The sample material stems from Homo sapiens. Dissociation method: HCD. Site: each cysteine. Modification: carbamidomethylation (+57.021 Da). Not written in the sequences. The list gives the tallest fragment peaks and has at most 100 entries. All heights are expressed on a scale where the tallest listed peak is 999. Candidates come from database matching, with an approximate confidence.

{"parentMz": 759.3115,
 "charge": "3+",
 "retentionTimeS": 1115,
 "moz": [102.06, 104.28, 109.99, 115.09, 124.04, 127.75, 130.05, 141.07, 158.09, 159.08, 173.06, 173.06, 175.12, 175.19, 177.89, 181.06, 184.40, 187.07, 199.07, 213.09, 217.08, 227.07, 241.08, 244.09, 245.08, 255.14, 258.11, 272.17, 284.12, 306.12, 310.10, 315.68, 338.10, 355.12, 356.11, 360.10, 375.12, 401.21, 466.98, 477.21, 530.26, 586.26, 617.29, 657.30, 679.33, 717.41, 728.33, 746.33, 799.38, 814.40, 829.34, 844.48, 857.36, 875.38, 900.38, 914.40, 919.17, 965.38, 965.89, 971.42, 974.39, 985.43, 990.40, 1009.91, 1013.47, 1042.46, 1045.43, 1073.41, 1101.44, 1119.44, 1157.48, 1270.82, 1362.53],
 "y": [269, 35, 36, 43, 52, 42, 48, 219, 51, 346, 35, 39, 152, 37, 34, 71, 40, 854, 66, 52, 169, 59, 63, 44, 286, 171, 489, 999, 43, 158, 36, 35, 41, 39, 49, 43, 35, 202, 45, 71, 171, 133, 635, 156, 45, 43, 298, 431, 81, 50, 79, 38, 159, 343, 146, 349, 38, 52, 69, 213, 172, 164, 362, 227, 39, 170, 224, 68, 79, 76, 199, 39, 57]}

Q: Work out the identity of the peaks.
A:
mz,ion
175.12,y1 +R
272.17,y2 +P
401.21,y3 +E
530.26,y4 +E
617.29,y5 +S
746.33,y6 +E
875.38,y7 +E
990.40,y8 +D
1119.44,y9 +E
1362.53,y12 +AGD
974.39,y18++
1009.91,y19++ +A
1045.43,y20++ +A
187.07,b2 +GE
258.11,b3 +A
728.33,b8
799.38,b9 +A
914.40,b10 +D
985.43,b11 +A
1042.46,b12 +G
1157.48,b13 +D
158.09,y1-NH3
255.14,y2-NH3
857.36,y7-H2O
1101.44,y9-H2O
965.38,y18-H2O++
965.89,y18-NH3++
159.08,a2
173.06,internal GD
199.07,internal ES-H2O
217.08,internal ES
227.07,internal DE-H2O
244.09,internal DAG
245.08,internal DE
360.10,internal DED
102.06,imm(E)

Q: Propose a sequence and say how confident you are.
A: GEAAGARDADAGDEDEESEEPR
Confidence: 0.99

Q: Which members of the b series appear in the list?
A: b2, b3, b8, b9, b10, b11, b12 and b13.

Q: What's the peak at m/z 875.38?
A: Assignment for m/z 875.38: y7, i.e. the last 7 residues (EESEEPR), charge 1+.

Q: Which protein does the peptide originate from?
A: Opioid growth factor receptor (OGFR, Q9NZT2), residues 28 to 49.

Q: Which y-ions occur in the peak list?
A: y1, y2, y3, y4, y5, y6, y7, y8, y9, y12, y18, y19 and y20.